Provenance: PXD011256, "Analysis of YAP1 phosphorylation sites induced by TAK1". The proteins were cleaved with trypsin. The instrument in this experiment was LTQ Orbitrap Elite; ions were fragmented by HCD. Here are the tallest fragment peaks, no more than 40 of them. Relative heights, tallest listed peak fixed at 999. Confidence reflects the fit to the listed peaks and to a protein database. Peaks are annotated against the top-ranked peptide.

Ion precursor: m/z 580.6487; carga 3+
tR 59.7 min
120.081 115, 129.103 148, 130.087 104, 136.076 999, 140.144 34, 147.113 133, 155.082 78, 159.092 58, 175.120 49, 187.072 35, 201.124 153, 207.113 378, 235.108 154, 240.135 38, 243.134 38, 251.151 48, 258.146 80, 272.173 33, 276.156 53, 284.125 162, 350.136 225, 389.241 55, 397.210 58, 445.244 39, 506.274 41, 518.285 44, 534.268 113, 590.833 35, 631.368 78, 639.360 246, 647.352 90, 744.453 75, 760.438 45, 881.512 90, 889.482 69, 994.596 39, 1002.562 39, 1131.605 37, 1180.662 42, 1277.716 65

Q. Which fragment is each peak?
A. 147.113 (y1 +K); 276.156 (y2 +E); 389.241 (y3 +L); 518.285 (y4 +E); 631.368 (y5 +I); 744.453 (y6 +I); 881.512 (y7 +H); 994.596 (y8 +L); 1180.662 (y10 +GE); 590.833 (y10++); 1277.716 (y11 +P); 639.360 (y11++); 235.108 (b2 +YA); 350.136 (b3 +D); 129.103 (y1-H2O); 130.087 (y1-NH3); 258.146 (y2-H2O); 207.113 (a2); 155.082 (internal PG); 187.072 (internal AD); 243.134 (internal EL); 251.151 (internal LH); 284.125 (internal PGE); 397.210 (internal ADLP); 534.268 (internal PGELH); 647.352 (internal PGELHI); 136.076 (immonium Y)

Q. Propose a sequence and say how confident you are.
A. YADLPGELHIIELEK
Reliability: 99%
Alternative assignments: -

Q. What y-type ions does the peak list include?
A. y1, y2, y3, y4, y5, y6, y7, y8, y10 and y11.